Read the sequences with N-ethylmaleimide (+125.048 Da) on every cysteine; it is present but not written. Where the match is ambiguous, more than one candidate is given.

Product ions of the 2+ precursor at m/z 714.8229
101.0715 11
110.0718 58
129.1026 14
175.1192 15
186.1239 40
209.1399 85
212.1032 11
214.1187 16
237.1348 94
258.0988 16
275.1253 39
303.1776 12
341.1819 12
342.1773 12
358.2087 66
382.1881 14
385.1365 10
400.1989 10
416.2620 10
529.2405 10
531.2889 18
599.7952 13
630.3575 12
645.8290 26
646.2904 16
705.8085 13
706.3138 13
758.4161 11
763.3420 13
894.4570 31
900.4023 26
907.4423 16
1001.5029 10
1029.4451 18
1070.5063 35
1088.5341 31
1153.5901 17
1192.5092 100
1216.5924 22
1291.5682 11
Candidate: HVYEHEFNMGR[Label:13C(6)15N(4)]
Confidence: high
Elemental formula: C56[13C]6H87N15[15N]4O18S | Calculated mass: 1427.6280 Da | Precursor error: +2.3 ppm | Intensity explained: 47% | Bonds covered: 5 of 10 | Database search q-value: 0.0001 | Protein: Periodic tryptophan protein 1 homolog (nclb, A1Z8D0) | Taxon: Drosophila melanogaster | Observed mass: 1427.631 Da | Residues whose order the peaks leave open: E6-R11
What each peak is: Imm-H = 110.0718, a2+ = 209.1399, b2+ = 237.1348, b3-H2O+ = 382.1881, b3+ = 400.1989, b4+ = 529.2405, y10++ = 646.2904, precursor-NH3++ = 706.3138, y6+ = 763.3420, y7+ = 900.4023, y8+ = 1029.4451, y9+ = 1192.5092, y10+ = 1291.5682

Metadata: The biological material was derived from Drosophila melanogaster. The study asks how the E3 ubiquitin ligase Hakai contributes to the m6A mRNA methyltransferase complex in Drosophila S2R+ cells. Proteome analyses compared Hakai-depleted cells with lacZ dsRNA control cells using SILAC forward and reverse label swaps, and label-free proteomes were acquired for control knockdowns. The digest was prepared with trypsin. Data were collected with HCD fragmentation on Q Exactive Plus.